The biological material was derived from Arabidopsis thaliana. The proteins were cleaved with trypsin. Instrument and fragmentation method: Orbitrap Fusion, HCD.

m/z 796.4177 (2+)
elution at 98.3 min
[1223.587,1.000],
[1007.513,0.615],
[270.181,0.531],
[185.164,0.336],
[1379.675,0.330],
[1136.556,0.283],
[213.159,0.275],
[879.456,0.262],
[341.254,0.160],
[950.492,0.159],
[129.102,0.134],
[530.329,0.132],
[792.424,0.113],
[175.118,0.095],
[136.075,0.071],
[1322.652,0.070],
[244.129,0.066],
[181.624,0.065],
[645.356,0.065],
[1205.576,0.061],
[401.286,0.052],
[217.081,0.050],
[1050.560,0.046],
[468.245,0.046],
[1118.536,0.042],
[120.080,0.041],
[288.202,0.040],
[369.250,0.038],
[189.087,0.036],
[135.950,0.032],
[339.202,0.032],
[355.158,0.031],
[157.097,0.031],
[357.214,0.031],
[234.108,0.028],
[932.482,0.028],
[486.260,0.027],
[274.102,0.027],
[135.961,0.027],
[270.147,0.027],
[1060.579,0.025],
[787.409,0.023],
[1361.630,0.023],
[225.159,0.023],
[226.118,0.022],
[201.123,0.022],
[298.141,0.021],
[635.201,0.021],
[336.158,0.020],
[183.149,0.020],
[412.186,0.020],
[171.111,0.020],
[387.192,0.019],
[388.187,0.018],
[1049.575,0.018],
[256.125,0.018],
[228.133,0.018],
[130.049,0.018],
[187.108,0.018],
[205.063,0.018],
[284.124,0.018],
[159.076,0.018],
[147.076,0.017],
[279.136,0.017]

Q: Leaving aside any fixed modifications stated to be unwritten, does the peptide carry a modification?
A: The answer is no.

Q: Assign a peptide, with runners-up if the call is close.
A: VLGVSEGASFDEILR, almost certain

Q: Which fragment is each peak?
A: y11 at 1223.587, y9 at 1007.513, b3 at 270.181, a2 at 185.164, y13 at 1379.675, y10 at 1136.556, b2 at 213.159, y7 at 879.456, a4 at 341.254, y8 at 950.492, internal GV-CO at 129.102, y4 at 530.329, y6 at 792.424, y1 at 175.118, y12 at 1322.652, internal GVS at 244.129, y5 at 645.356, y11-H2O at 1205.576, y3 at 401.286, internal SE at 217.081, y10-H2O at 1118.536, Imm-F at 120.080, y2 at 288.202, b4 at 369.250, internal SE-CO at 189.087, internal GV at 157.097, internal LGVS at 357.214, y8-H2O at 932.482, internal SEG at 274.102, p-H2O++ at 787.409, internal GVS-H2O at 226.118, internal LG at 171.111, internal VS at 187.108, internal AS at 159.076

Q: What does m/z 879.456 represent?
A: m/z 879.456, ion y7, the last 7 residues (SFDEILR), charge 1+.

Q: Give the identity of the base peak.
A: Ion y11 is the peak at m/z 1223.587: the last 11 residues (SEGASFDEILR), charge 1+.

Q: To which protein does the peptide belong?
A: Protein CHAPERONE-LIKE PROTEIN OF POR1, chloroplastic (AN1_LOCUS8468, A0A654EUN3), residues 80 to 94 (not unique: other genes encoding it, 1).

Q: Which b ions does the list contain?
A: b2, b3 and b4.